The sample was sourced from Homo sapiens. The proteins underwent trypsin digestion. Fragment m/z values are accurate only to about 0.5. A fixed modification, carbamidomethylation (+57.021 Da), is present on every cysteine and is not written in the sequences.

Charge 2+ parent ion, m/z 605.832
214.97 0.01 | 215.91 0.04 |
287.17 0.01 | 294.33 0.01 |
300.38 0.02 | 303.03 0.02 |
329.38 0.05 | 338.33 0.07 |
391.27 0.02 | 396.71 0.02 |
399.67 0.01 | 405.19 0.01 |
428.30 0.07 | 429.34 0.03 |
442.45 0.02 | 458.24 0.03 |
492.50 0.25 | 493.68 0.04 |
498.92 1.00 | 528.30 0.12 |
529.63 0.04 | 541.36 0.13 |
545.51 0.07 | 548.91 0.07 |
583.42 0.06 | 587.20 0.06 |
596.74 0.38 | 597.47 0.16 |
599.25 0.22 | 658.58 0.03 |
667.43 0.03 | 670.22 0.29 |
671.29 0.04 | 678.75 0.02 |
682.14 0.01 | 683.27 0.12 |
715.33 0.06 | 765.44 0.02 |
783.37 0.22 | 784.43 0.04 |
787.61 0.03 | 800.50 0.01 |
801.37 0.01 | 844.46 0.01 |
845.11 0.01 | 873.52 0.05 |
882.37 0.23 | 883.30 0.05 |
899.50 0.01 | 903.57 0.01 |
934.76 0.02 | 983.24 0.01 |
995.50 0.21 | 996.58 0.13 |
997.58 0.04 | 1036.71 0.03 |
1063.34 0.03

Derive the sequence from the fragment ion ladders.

The neutral mass calculated from the precursor m/z 605.832 and charge 2+ is 1209.649 Da.

y ladder (C-terminus first), start = water + proton (19.018):
y2 338.33: +319.31 = possibly R + Y (order not shown)
y? 528.30: +189.97 = a gap (residues unknown)
y? 599.25: +70.95 = A
y? 670.22: +70.97 = A
y? 783.37: +113.15 = L/I
y? 882.37: +99.00 = V
y? 995.50: +113.13 = L/I
From the last y ion to the intact peptide (MH+): 215.16 = possibly K/Q + S, or N + T (order not shown)

Stepping through the b ions from the N-terminus, beginning from a proton (1.007):
b2 215.91: +214.90 = possibly K/Q + S, or N + T (order not shown)
b4 428.30: +212.39 = possibly D + P, or L/I + V (order not shown)
b5 541.36: +113.06 = L/I
b7 683.27: +141.91 = maybe A + A
b? 873.52: +190.25 = a gap (residues unknown)
b? 1036.71: +163.19 = Y
What remains between the final b ion and the whole peptide (MH+, less water)? 155.94 = R

Together the steps give [214.90 Da]LVLAA[190.25 Da]YR, with each open stretch written as its mass. L = Leu or Ile.

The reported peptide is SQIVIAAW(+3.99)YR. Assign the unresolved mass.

214.90 = SQ (calculated 215.091)
190.25 = W(+3.99) (calculated 190.074)
Calculated mass 1209.651 Da; observed 1209.649 Da.

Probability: 0.90
Explained peaks: 215.91 is b2, 338.33 is y2, 428.30 is b4, 528.30 is y3, 541.36 is b5, 596.74 is p-H2O(2+), 599.25 is y4, 670.22 is y5, 671.29 is y5+i, 683.27 is b7, 765.44 is y6-H2O, 783.37 is y6, 784.43 is y6+i, 873.52 is b8, 882.37 is y7, 883.30 is y7+i, 995.50 is y8, 996.58 is y8+i, 1036.71 is b9